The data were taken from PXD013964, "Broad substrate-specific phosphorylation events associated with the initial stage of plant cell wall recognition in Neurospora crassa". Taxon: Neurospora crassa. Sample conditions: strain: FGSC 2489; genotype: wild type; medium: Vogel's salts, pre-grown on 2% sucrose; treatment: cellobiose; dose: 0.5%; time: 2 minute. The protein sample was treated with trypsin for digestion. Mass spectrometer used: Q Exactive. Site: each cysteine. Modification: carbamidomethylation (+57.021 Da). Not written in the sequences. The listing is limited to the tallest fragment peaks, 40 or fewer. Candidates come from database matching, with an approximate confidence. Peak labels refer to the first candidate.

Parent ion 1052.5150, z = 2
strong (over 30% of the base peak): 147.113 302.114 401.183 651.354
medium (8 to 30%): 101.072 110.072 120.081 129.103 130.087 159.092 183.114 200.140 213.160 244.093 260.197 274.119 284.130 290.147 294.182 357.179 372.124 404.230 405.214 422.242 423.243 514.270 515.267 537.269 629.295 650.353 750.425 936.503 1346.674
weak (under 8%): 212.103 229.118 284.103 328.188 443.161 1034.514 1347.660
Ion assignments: 537.269 (y11-H2O 2+), 120.081 (F immonium), 101.072 (a1), 1346.674 (y14), 290.147 (y2), 372.124 (b3-NH3), 443.161 (b4-NH3)
Likeliest peptide: QMEAIGQPSAALFAAAAADDR (confidence 60%)